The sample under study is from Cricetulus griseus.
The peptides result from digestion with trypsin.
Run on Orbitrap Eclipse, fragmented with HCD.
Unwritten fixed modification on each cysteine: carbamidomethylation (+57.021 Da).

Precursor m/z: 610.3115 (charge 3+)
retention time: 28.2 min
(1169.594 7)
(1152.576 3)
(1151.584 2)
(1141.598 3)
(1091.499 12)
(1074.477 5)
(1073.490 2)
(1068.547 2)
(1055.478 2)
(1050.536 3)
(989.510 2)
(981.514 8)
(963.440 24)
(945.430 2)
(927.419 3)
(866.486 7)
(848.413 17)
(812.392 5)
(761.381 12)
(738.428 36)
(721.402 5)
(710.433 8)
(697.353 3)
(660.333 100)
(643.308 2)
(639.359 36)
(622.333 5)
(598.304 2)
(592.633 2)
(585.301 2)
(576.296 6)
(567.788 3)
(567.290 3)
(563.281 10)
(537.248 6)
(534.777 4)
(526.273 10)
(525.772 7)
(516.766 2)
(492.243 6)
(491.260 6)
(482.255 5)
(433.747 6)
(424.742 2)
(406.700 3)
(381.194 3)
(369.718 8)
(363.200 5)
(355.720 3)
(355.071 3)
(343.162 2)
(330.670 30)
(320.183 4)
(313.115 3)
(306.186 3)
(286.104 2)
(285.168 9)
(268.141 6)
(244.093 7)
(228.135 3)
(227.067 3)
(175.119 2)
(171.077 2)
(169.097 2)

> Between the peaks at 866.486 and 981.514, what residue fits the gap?
Delta = 115.028; match: aspartate (D) (residue mass 115.027).

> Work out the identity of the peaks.
175.119 [y_1 +R], 363.200 [y_3 +TS], 492.243 [y_4 +E], 563.281 [y_5 +A], 660.333 [y_6 +P], 330.670 [y_6²⁺], 761.381 [y_7 +T], 381.194 [y_7²⁺], 848.413 [y_8 +S], 963.440 [y_9 +D], 1091.499 [y_10 +Q], 285.168 [b_2 +QR], 526.273 [b_5 +PGS], 639.359 [b_6 +L], 320.183 [b_6²⁺], 738.428 [b_7 +V], 369.718 [b_7²⁺], 866.486 [b_8 +Q], 433.747 [b_8²⁺], 981.514 [b_9 +D], 491.260 [b_9²⁺], 1068.547 [b_10 +S], 534.777 [b_10²⁺], 1169.594 [b_11 +T], 585.301 [b_11²⁺], 643.308 [y_6-NH3], 945.430 [y_9-H2O], 1073.490 [y_10-H2O], 1074.477 [y_10-NH3], 537.248 [y_10-H2O²⁺], 268.141 [b_2-NH3], 622.333 [b_6-NH3], 721.402 [b_7-NH3], 424.742 [b_8-H2O²⁺], 482.255 [b_9-H2O²⁺], 1050.536 [b_10-H2O], 525.772 [b_10-H2O²⁺], 1151.584 [b_11-H2O], 1152.576 [b_11-NH3], 576.296 [b_11-H2O²⁺], 710.433 [a_7], 1141.598 [a_11], 169.097 [int(PA)], 228.135 [int(VQ)], 244.093 [int(QD)], 343.162 [int(VQD)]

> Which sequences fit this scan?
QRPGSLVQDSTPAETSR (confidence 99%)